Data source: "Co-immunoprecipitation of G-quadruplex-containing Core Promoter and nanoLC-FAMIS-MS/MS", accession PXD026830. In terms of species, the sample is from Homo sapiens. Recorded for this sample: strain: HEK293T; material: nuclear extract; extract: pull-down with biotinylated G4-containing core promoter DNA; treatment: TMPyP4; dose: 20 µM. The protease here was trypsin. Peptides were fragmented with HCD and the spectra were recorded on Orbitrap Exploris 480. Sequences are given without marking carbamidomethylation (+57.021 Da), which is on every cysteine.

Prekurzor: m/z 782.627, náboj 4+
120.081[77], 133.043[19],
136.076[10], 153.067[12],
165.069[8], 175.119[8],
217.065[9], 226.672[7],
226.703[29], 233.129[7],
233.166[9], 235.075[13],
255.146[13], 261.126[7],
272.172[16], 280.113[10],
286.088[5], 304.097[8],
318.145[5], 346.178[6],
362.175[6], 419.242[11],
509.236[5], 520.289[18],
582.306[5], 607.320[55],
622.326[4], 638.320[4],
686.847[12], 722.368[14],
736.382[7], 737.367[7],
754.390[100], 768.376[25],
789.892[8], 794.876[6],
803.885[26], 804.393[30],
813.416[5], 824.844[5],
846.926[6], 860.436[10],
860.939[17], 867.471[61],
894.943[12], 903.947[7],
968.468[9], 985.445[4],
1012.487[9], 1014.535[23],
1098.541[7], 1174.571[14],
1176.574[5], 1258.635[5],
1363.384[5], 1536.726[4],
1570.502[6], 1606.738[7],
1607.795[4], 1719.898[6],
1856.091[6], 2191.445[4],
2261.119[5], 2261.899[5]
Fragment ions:
y(1): 175.12
y(2): 272.17
y(3): 419.24
y(4): 520.29
y(5): 607.32
y(6): 754.39
y(7): 867.47
y(8): 1014.54
y(9): 1174.57
y(16) 2+: 968.47
b(2): 261.13
b(3): 362.18
b(4): 509.24
b(5): 622.33
b(13) 2+: 768.38
b(14) 2+: 803.89
b(15) 2+: 860.44
b(16) 2+: 903.95
y(2)-NH3: 255.15
y(6)-H2O: 736.38
y(6)-NH3: 737.37
b(14)-H2O 2+: 794.88
b(16)-H2O 2+: 894.94
a(2): 233.13
internal SM(+15.99)-H2O: 217.07
internal SM(+15.99): 235.08
internal PTF: 346.18
imm. F: 120.08
imm. C(cam): 133.04
imm. Y: 136.08
b(14) 2+ isotope: 804.39
b(15) 2+ isotope: 860.94
Assignment: YPTFIDALRDLDDALSM(+15.99)CFLFSTFPR (confidence 0.99)
Chemical formula: C143H211N33O42S2
Calculated mass: 3126.4831 Da
Bond coverage: 18 of 25
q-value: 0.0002
Source protein: Pescadillo homolog (PES1, O00541)
Location: 124-149
Species: Homo sapiens
Measured neutral mass: 3126.479 Da
Residues the ladder does not order: Y1-P2, D6-D10, L11-D13